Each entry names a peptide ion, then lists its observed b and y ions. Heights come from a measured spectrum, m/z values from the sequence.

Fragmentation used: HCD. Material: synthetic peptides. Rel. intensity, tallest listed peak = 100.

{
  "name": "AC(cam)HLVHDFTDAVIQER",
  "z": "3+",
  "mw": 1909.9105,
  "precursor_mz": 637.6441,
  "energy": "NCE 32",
  "msms": {"175.119": [23.00, "y(1)"], "232.075": [18.01, "b(2)"], "273.156": [4.00, "y(4)²⁺"], "304.162": [10.00, "y(2)"], "322.690": [1.00, "y(5)²⁺"], "359.676": [17.00, "b(6)²⁺"], "369.134": [28.00, "b(3)"], "417.190": [87.01, "b(7)²⁺"], "432.220": [38.99, "y(3)"], "466.246": [2.00, "y(8)²⁺"], "482.218": [22.00, "b(4)"], "490.724": [22.00, "b(8)²⁺"], "541.248": [9.00, "b(9)²⁺"], "545.304": [100.00, "y(4)"], "581.286": [22.00, "b(5)"], "598.761": [60.01, "b(10)²⁺"], "634.280": [25.00, "b(11)²⁺"], "644.373": [52.98, "y(5)"], "665.823": [16.00, "y(11)²⁺"], "683.814": [3.00, "b(12)²⁺"], "715.410": [64.99, "y(6)"], "718.345": [8.00, "b(6)"], "771.899": [7.00, "y(13)²⁺"], "830.437": [68.02, "y(7)"], "833.372": [13.00, "b(7)"], "840.429": [16.00, "y(14)²⁺"], "920.444": [2.00, "y(15)²⁺"], "931.484": [50.00, "y(8)"], "980.441": [4.00, "b(8)"], "1078.553": [20.00, "y(9)"], "1081.488": [1.00, "b(9)"], "1193.580": [18.01, "y(10)"], "1196.515": [5.00, "b(10)"], "1267.552": [5.00, "b(11)"], "1330.639": [8.00, "y(11)"], "1366.621": [2.00, "b(12)"], "1429.707": [5.00, "y(12)"]}
}

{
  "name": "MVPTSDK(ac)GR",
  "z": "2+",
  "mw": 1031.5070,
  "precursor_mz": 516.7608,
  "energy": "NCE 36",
  "msms": {"175.119": [12.00, "y(1)"], "231.116": [10.00, "b(2)"], "232.140": [5.00, "y(2)"], "353.180": [2.00, "y(6)²⁺"], "401.706": [50.00, "y(7)²⁺"], "402.246": [37.01, "y(3)"], "517.273": [14.00, "y(4)"], "604.305": [75.98, "y(5)"], "705.353": [91.02, "y(6)"], "802.405": [100.00, "y(7)"], "901.474": [1.00, "y(8)"]}
}

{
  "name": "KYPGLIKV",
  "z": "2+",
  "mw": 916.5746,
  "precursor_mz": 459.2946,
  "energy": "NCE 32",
  "msms": {"118.086": [7.32, "y(1)"], "246.181": [43.92, "y(2)"], "292.166": [21.96, "b(2)"], "313.715": [17.08, "y(6)²⁺"], "359.265": [12.19, "y(3)"], "529.371": [9.76, "y(5)"], "559.324": [7.32, "b(5)"], "626.424": [100.00, "y(6)"], "672.408": [12.19, "b(6)"], "789.487": [17.08, "y(7)"]}
}

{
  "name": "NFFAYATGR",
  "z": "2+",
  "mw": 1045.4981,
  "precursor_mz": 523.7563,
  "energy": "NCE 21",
  "msms": {"232.140": [4.00, "y(2)"], "262.119": [60.01, "b(2)"], "333.188": [7.00, "y(3)"], "393.201": [6.00, "y(7)²⁺"], "404.225": [21.00, "y(4)"], "409.187": [41.99, "b(3)"], "466.735": [7.00, "y(8)²⁺"], "480.224": [14.00, "b(4)"], "567.289": [39.99, "y(5)"], "638.326": [62.01, "y(6)"], "643.287": [3.00, "b(5)"], "714.325": [1.00, "b(6)"], "785.394": [100.00, "y(7)"]}
}

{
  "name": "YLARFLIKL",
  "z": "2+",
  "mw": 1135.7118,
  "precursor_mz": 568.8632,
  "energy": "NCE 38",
  "msms": {"132.102": [11.00, "y(1)"], "260.197": [39.99, "y(2)"], "277.155": [9.00, "b(2)"], "373.281": [4.00, "y(3)"], "504.293": [24.00, "b(4)"], "651.361": [35.01, "b(5)"], "764.445": [100.00, "b(6)"], "789.535": [3.00, "y(6)"], "860.572": [25.00, "y(7)"], "877.529": [62.01, "b(7)"], "973.656": [9.00, "y(8)"], "1005.624": [10.00, "b(8)"]}
}